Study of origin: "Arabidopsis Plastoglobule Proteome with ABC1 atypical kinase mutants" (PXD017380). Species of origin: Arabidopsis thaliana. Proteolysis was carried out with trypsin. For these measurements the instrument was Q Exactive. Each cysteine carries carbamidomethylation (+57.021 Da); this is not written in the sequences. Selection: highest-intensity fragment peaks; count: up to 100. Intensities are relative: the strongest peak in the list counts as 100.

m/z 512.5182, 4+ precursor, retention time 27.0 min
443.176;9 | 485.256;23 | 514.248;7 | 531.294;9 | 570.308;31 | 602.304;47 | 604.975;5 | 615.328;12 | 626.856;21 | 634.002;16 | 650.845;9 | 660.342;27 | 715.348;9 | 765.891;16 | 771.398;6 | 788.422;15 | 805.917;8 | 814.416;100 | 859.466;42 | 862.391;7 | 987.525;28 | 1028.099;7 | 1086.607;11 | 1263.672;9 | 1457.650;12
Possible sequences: {"FSGKPTEDVVQAKENELR": "99%"}
Monoisotopic mass: 2046.0382 Da; Precursor mass error: +2.7 ppm; Intensity explained: 68%; Backbone bonds with an ion: 12 of 17; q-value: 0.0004
Fragment annotation:
* 443.176 = internal PTED
* 485.256 = y8-H2O++
* 531.294 = y4+
* 604.975 = y16+++
* 634.002 = y17+++
* 650.845 = y11++
* 660.342 = y5+
* 765.891 = y13++
* 771.398 = y6-NH3+
* 788.422 = y6+
* 805.917 = y14-NH3++
* 814.416 = y14++
* 859.466 = y7+
* 862.391 = b8+
* 987.525 = y8+
* 1086.607 = y9+